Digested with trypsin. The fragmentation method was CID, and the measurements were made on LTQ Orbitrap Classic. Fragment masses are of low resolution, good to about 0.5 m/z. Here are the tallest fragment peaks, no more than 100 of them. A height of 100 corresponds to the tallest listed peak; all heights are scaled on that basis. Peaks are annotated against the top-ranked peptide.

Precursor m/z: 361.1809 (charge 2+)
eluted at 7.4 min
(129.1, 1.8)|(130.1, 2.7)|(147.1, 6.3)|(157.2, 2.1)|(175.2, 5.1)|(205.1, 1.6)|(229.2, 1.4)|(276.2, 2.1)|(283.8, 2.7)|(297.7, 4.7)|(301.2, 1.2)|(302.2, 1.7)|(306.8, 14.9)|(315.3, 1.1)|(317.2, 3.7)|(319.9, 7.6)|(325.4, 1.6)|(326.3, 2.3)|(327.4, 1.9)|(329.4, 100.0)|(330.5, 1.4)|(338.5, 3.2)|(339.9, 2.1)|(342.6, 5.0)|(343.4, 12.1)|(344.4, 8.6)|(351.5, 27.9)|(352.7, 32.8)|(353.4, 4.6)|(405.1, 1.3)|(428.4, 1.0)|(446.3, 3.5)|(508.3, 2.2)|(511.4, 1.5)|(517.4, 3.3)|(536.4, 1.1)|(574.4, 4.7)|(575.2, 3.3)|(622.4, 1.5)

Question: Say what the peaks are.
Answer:
147.1,y1+ +K
317.2,y3+ +GI
446.3,y4+ +E
517.4,y5+ +A
574.4,y6+ +G
276.2,b3+ +M[Oxidation]GA
575.2,b6+ +EGI
130.1,y1-NH3+

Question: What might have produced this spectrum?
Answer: M[Oxidation]GAEGIK, probability 0.99

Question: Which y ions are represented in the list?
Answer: y1, y3, y4, y5 and y6.

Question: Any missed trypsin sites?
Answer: No site was missed.

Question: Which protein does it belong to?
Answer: Small ribosomal subunit protein uS3 (rpsC, Q8A482), residues 143 to 149.

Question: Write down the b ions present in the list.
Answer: b3 and b6.